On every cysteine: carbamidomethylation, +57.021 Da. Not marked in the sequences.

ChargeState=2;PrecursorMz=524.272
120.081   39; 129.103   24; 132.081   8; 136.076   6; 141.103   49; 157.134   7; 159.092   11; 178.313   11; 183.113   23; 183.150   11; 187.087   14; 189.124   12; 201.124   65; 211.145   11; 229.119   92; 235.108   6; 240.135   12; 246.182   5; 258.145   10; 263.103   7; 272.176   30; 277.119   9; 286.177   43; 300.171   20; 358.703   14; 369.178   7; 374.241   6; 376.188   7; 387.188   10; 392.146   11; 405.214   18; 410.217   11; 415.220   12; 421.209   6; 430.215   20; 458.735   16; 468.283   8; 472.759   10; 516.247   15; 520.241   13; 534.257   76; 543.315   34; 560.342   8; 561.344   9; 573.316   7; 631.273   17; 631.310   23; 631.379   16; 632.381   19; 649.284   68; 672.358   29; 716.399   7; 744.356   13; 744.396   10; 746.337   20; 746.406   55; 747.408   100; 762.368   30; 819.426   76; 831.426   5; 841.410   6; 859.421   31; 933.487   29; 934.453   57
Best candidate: IDFEKEPLG
Probability: 0.99
Runners-up: none in contention
Modified residues: none
Formula: C48H74N10O16
Bonds covered: 7 of 8
From protein: Cytoplasmic aconitate hydratase (ACO1, P21399)
Residues: 568-576
Protein's organism: Homo sapiens
Observed mass: 1046.529 Da
Stretches of unproven order: L8-G9
Fragment matches: 229.119 -> b2, 534.257 -> int FEKE, 819.426 -> y7, 201.124 -> a2, 934.453 -> y8, 286.177 -> y3, 120.081 -> imm. F, 543.315 -> y5, 859.421 -> b7, 762.368 -> b6, 672.358 -> y6, 430.215 -> b7++, 405.214 -> int FEK, 520.241 -> int DFEK, 744.356 -> b6-H2O, 189.124 -> y2, 415.220 -> y4, 240.135 -> int EK-H2O, 410.217 -> y7++, 211.145 -> int PL, 183.150 -> int PL-CO, 392.146 -> int DFE, 387.188 -> int EKE, 258.145 -> int EK, 277.119 -> int FE, 468.283 -> int KEPL, 263.103 -> int DF, 376.188 -> b3, 369.178 -> int EKE-H2O, 235.108 -> int DF-CO, 421.209 -> b7-H2O++, 841.410 -> b7-H2O, 831.426 -> a7

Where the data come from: Species sampled: Homo sapiens. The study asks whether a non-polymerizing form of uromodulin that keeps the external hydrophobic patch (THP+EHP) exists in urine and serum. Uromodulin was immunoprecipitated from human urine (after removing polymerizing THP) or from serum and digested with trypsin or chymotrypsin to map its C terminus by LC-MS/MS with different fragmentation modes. The sample: method: Orbitrap Fusion Lumos, trypsin digest, EThcD. Cleavage enzyme: trypsin. These are HCD spectra.